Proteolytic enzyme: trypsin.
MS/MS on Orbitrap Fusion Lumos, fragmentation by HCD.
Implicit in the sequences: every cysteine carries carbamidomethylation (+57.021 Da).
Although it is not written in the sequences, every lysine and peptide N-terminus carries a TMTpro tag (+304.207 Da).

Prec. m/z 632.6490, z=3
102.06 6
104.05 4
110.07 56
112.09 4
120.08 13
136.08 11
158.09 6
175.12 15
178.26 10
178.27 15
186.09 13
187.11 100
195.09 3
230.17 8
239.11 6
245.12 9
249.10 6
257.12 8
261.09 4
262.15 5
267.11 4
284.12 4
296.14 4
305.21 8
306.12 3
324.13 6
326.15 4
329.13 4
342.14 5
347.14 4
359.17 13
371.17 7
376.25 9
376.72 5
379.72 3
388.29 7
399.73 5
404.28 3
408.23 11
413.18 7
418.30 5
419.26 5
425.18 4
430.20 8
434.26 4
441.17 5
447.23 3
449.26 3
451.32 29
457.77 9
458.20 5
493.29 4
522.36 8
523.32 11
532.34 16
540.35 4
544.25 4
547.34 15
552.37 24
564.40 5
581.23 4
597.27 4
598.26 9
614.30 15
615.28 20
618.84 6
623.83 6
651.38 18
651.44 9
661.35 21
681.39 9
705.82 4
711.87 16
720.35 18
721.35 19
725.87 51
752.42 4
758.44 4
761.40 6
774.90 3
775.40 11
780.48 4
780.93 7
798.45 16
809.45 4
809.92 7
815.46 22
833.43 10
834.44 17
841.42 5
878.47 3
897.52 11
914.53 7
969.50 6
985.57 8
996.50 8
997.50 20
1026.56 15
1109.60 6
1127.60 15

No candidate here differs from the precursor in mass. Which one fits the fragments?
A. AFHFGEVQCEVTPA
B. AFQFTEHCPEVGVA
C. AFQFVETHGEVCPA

AFQFVETHGEVCPA, listed as C.

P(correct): 99%
Ions assigned: 102.06 immonium E | 110.07 immonium H | 120.08 immonium F | 187.11 y2 | 296.14 int. THG | 305.21 tag ion | 306.12 int. HGE-H2O | 324.13 int. HGE | 329.13 y3-H2O | 347.14 y3 | 376.25 b1 | 425.18 int. ETHG | 523.32 b2 | 623.83 b8-H2O++ | 651.38 b3 | 661.35 b9++ | 725.87 b10++ | 775.40 b11++ | 798.45 b4 | 897.52 b5 | 1026.56 b6 | 1109.60 b7-H2O | 1127.60 b7